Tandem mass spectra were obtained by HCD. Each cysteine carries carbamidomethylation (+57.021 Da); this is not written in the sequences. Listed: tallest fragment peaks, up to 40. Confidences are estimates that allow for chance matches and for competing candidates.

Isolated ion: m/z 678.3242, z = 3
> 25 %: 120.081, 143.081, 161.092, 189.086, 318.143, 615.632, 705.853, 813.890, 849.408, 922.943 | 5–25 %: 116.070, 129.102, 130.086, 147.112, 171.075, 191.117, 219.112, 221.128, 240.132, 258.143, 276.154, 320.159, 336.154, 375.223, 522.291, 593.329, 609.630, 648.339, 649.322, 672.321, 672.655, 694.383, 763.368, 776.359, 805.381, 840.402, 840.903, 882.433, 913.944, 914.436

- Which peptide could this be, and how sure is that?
  STFATDDRKEGMTAFVEK
Estimated confidence: high

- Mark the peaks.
  120.081: imm(F), 129.102: y1-H2O, 130.086: y1-NH3, 147.112: y1, 161.092: a2, 171.075: b2-H2O, 189.086: b2, 191.117: int FA-CO, 219.112: int FA, 258.143: y2-H2O, 276.154: y2, 318.143: b3-H2O, 320.159: int TFA, 336.154: b3, 375.223: y3, 522.291: y4, 593.329: y5, 615.632: y16^3, 648.339: y11^2, 672.321: parent-H2O^3, 672.655: parent-NH3^3, 705.853: y12^2, 763.368: y13^2, 805.381: y14-NH3^2, 813.890: y14^2, 840.402: y15-H2O^2, 840.903: y15-NH3^2, 849.408: y15^2, 882.433: y8, 913.944: y16-H2O^2, 914.436: y16-NH3^2, 922.943: y16^2